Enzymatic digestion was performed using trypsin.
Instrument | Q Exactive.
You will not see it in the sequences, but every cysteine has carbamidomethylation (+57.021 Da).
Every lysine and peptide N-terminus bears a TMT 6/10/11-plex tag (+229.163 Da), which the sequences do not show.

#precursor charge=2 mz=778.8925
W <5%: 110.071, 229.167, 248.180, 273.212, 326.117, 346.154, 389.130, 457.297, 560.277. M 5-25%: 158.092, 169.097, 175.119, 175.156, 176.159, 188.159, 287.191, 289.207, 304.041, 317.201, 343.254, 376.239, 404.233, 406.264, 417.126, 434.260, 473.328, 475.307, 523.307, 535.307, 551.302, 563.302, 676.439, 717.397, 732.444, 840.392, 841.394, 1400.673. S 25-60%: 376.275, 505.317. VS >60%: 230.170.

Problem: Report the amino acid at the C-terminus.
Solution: Lysine, written K.

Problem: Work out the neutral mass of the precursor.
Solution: Take the m/z, subtract 1.00728, multiply what remains by 2, and you get 1555.770 Da.

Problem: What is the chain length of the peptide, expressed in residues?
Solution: 10 residues in total.

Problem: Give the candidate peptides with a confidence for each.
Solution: SSFSSDPDEK
Conf.: high, 99%

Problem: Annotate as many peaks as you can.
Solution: 376.28 (y_1), 505.32 (y_2), 717.40 (y_4), 317.20 (b_1), 404.23 (b_2), 551.30 (b_3), 840.39 (b_6), 289.21 (a_1), 376.24 (a_2), 523.31 (a_3), 230.17 (whole tag), 841.39 (b_6 iso1)